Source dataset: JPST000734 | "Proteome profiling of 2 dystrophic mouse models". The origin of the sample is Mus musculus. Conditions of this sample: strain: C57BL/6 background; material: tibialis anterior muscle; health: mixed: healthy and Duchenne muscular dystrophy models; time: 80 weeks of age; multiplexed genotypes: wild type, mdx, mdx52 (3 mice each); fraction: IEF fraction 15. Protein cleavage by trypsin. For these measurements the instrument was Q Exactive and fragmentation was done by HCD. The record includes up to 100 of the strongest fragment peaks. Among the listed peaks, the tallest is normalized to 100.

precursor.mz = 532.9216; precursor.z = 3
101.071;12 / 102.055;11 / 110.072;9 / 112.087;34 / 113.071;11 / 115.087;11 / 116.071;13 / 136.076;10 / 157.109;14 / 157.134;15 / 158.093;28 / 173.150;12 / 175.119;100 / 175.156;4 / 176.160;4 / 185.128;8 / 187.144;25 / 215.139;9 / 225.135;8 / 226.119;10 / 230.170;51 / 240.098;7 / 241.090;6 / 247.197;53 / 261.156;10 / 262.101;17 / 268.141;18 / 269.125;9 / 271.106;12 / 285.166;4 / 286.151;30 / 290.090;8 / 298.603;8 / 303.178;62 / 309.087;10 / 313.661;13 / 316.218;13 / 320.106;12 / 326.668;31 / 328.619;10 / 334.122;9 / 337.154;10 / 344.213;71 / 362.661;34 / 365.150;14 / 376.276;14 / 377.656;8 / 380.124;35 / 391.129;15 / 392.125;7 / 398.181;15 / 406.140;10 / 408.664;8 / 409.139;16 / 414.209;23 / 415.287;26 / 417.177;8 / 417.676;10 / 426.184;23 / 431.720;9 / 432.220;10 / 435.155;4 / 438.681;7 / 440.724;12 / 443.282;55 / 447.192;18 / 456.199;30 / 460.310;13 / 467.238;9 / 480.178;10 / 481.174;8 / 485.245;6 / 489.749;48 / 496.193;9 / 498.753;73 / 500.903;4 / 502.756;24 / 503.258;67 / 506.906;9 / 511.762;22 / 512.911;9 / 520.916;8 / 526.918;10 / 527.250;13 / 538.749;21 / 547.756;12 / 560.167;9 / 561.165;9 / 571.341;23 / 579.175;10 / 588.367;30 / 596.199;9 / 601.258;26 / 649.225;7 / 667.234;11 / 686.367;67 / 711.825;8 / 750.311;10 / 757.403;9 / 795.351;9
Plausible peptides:
- [+229.1629]-NVQDAIADAEQR with a calcium ion in place of two protons (+37.947 Da); the site is not settled (0.90)
Protein match: Keratin, type II cytoskeletal 2 epidermal (KRT2, P35908) | Position in protein: 419-430 | Species: Homo sapiens
Peak annotations:
175.119,y1
344.213,b1
686.367,b4
503.258,y4
303.178,y2
443.282,b2
230.170,intact tag
112.087,R-17 immonium
286.151,y2-17
456.199,y8(2+)
158.093,y1-17
415.287,a2
571.341,b3
414.209,y3-18
447.192,y8-18(2+)
409.139,int. AIAD[+37.9469]
157.109,y1-18
527.250,prec-17(3+)
316.218,a1
320.106,y5-17(2+)
101.071,Q immonium
102.055,E immonium
432.220,y3
526.918,prec-18(3+)
328.619,y5(2+)
757.403,b5
485.245,y4-18
285.166,y2-18